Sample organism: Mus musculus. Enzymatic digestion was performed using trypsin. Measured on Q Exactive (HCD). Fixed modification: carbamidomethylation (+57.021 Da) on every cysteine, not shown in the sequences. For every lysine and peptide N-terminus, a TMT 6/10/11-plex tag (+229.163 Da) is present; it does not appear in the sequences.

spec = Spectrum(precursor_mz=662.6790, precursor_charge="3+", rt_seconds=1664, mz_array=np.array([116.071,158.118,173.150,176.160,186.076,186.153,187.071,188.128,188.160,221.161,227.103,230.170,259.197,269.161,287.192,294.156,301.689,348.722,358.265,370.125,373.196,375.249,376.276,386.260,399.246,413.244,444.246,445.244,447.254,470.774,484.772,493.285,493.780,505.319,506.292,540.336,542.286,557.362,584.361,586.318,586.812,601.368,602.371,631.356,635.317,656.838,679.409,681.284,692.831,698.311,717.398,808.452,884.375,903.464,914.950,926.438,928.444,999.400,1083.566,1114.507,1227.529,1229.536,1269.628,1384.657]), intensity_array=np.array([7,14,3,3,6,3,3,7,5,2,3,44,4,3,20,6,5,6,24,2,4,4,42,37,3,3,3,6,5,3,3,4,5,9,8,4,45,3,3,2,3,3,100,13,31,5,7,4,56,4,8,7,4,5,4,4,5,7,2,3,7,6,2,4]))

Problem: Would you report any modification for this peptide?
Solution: Yes, the following: methylation on E7.

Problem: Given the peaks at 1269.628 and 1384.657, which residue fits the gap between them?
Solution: Gap: 115.029 | Match: aspartate (D) | Residue mass: 115.027

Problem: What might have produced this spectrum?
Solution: GVPGREE[Methyl]DADDPEK (very likely, 85%)

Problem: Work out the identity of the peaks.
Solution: int DA = 187.071, int PE = 227.103, intact tag = 230.170, a(1) = 259.197, b(1) = 287.192, y(3) 2+ = 301.689, b(5) 2+ = 348.722, a(2) = 358.265, y(1) = 376.276, b(2) = 386.260, b(6) 2+ = 413.244, b(7) 2+ = 484.772, y(2) = 505.319, b(4) = 540.336, b(8) 2+ = 542.286, y(3)-H2O = 584.361, y(3) = 602.371, b(10) 2+ = 635.317, b(5)-NH3 = 679.409, b(11) 2+ = 692.831, int PGREE[Methyl]D = 698.311, y(4) = 717.398, b(6)-NH3 = 808.452, y(6) = 903.464, b(8) = 1083.566, b(10) = 1269.628, b(11) = 1384.657